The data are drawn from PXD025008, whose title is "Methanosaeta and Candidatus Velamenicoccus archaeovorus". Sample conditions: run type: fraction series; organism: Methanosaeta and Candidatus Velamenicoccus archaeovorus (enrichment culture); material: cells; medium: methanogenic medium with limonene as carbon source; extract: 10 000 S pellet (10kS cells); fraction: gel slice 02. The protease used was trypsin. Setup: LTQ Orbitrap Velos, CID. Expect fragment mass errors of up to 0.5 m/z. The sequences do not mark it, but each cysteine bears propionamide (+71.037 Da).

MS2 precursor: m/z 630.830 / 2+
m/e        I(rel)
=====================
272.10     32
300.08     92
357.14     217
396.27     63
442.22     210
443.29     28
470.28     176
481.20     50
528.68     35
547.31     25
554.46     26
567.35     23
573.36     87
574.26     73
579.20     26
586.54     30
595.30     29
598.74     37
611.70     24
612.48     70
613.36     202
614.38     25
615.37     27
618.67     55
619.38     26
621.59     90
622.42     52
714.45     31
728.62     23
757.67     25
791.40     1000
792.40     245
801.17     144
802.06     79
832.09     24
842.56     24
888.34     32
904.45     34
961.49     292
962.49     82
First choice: LWGLPFQM[+15.9949]RP
Chance of being right: 0.99
Calculated mass: 1259.6485 Da; Matched intensity: 71%; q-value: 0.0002; Order not shown by the fragments: L1-W2, M8-R9
Identified fragments:
m/z 547.31: y4
m/z 791.40: y6
m/z 396.27: y6(2+)
m/z 904.45: y7
m/z 961.49: y8
m/z 481.20: y8(2+)
m/z 300.08: b2
m/z 357.14: b3
m/z 470.28: b4
m/z 567.35: b5
m/z 714.45: b6
m/z 842.56: b7
m/z 573.36: b9(2+)
m/z 442.22: a4
m/z 621.59: p-H2O(2+)
m/z 792.40: y6 isotope
m/z 962.49: y8 isotope